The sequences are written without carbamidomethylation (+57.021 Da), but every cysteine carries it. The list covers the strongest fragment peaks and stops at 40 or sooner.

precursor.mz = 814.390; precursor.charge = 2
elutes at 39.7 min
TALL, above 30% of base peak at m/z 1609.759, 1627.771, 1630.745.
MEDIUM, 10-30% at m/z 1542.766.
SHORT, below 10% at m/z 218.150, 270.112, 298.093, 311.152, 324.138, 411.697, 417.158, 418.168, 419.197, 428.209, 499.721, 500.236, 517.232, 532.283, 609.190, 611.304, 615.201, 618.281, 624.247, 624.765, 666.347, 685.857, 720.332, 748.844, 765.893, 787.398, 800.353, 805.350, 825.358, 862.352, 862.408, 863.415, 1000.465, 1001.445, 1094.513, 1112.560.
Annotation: 417.16 -> b(4), 500.24 -> y(9)++, 611.30 -> b(6)-H2O, 862.41 -> y(8), 1112.56 -> y(10), 1627.77 -> p
Sequence: EESAVIHGEMVGDVR - 0.90
Modified residues: none | Matched intensity: 30% | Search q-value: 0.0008 | Order not fixed by the main ion series: E1-A4, G8-R15

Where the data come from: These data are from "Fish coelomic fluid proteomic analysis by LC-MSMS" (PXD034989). Protease for the digest: trypsin. Measured on timsTOF Pro.